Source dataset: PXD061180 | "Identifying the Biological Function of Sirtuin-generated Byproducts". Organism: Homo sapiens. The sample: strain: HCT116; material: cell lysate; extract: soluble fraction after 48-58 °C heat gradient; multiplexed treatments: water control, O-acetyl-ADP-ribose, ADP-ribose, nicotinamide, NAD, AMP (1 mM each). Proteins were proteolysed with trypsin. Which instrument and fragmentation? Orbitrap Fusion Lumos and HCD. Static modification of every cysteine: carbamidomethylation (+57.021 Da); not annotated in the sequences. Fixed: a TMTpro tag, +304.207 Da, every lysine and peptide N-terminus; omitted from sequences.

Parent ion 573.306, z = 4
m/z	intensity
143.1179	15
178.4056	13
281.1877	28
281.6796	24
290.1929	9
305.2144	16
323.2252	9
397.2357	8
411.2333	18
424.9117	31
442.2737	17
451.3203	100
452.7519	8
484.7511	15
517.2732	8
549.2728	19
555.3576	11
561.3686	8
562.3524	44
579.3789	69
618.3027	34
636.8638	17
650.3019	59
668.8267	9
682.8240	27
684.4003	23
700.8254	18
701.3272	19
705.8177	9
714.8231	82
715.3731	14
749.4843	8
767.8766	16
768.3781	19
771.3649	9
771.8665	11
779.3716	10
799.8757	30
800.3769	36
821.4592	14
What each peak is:
451.3203 → y1
714.8231 → b9(2+)
579.3789 → y2
650.3019 → b8(2+)
562.3524 → y2-17
800.3769 → b11(2+) iso1
799.8757 → b11(2+)
281.6796 → y2-17(2+)
684.4003 → b3
549.2728 → b6(2+)
411.2333 → b4(2+)
442.2737 → b1
305.2144 → whole tag
484.7511 → b5(2+)
821.4592 → b4
771.8665 → b10(2+) iso1
555.3576 → b2
290.1929 → y2(2+)
771.3649 → b10(2+)
705.8177 → b9-18(2+)
749.4843 → y4
561.3686 → y2-18
Ranking: {"HIEHM[Oxidation]ESDELGLQK": "secure"}
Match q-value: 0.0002
Species: Homo sapiens
Measured neutral mass: 2289.195 Da
Order taken from the database: S7-D8